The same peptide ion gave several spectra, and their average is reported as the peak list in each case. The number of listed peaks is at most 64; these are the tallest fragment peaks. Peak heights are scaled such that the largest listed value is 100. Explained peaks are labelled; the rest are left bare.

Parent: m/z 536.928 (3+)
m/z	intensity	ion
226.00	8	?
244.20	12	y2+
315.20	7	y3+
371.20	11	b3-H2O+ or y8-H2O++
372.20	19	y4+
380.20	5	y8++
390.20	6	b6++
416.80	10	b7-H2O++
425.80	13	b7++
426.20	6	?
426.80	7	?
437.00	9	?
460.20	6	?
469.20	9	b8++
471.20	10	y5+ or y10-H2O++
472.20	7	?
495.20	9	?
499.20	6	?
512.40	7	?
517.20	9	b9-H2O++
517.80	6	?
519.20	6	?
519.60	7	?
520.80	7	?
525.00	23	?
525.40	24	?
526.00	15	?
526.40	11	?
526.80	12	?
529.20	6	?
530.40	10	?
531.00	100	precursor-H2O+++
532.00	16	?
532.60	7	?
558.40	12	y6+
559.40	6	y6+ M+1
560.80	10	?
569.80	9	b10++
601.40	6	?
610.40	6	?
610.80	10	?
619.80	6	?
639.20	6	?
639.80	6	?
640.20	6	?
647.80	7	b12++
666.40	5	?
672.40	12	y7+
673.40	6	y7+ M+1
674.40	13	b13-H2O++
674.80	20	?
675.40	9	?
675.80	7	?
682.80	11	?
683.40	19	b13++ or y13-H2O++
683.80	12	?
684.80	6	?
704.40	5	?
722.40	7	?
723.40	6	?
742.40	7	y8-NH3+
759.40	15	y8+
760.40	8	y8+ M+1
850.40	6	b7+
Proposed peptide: KPYTC[Carbamidomethyl]EASNSVGAPK
Reliability: 99%
Modifications: carbamidomethylation on C5
Calculated mass: 1607.7614 Da
Explained intensity: 48%
Order taken from the database: K1-E6, P14-K15

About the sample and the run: Material from Danio rerio was analysed. The data were collected using CID fragmentation. Fragment tolerance: 0.5 m/z.